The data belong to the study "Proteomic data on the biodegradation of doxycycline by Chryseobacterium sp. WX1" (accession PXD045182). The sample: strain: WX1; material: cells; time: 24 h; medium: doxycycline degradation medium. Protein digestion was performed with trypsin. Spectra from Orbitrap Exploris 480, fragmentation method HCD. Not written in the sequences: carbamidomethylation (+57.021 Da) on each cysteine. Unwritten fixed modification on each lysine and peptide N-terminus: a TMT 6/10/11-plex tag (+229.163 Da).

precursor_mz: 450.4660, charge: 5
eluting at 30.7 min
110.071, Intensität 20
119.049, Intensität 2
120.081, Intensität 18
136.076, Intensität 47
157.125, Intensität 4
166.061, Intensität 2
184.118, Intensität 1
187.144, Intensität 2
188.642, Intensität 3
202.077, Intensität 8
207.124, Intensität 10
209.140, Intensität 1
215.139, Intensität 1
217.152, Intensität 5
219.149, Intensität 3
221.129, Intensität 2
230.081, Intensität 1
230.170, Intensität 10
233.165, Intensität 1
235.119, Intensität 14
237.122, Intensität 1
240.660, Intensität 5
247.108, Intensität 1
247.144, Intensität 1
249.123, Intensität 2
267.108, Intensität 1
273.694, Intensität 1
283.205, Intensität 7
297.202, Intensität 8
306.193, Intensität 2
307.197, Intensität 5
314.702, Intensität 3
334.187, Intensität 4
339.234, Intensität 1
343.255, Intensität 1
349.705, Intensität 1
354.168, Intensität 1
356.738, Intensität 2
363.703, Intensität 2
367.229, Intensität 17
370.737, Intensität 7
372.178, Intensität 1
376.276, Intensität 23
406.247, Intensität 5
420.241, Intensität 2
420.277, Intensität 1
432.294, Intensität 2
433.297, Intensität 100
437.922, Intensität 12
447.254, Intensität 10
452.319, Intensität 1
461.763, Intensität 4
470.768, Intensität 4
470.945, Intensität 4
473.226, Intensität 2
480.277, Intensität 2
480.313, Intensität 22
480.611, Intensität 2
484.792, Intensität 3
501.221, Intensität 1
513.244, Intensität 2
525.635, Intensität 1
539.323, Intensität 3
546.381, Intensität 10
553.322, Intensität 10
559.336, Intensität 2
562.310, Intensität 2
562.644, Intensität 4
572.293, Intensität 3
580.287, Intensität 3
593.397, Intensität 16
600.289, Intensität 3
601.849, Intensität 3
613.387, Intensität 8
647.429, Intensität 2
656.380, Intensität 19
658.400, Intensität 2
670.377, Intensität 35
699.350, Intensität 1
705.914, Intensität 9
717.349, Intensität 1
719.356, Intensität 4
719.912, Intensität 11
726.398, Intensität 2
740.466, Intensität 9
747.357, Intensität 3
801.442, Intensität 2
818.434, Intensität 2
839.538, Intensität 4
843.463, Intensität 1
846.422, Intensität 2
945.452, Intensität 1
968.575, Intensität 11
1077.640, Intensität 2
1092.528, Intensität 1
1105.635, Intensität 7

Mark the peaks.
110.07: immonium H
120.08: immonium F
136.08: immonium Y
184.12: b1++
187.14: int(TL-CO)
188.64: y1++
207.12: int(HP-CO)
215.14: int(TL)
217.15: y2++
219.15: int(FV-CO)
230.17: cleaved tag
235.12: int(HP)
240.66: b2++
247.14: int(FV)
267.11: int(EH)
273.69: y3++
297.20: b3++
334.19: int(PHV)
339.23: a1+
367.23: b1+
370.74: b4++
372.18: int(HPH)
376.28: y1+
433.30: y2+
447.25: b9+++
452.32: a2+
480.28: b10+++
480.31: b2+
480.61: b10+++ iso1
484.79: b6++
501.22: int(EHPH)
513.24: int(FVEH)
546.38: y3+
553.32: b7++
593.40: b3+
601.85: b8++
647.43: y4+
670.38: b9++
719.91: b10++
740.47: b4+
801.44: b11++
839.54: b5+
968.58: b6+
1077.64: a7+
1105.64: b7+

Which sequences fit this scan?
1. HLLFVEHPHVYTLGK: firm

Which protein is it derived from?
Octanoyltransferase (lipB, A0A411DLQ5, Chryseobacterium indologenes), residues 54 to 68.

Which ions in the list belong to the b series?
b1, b2, b3, b4, b5, b6, b7, b8, b9, b10 and b11.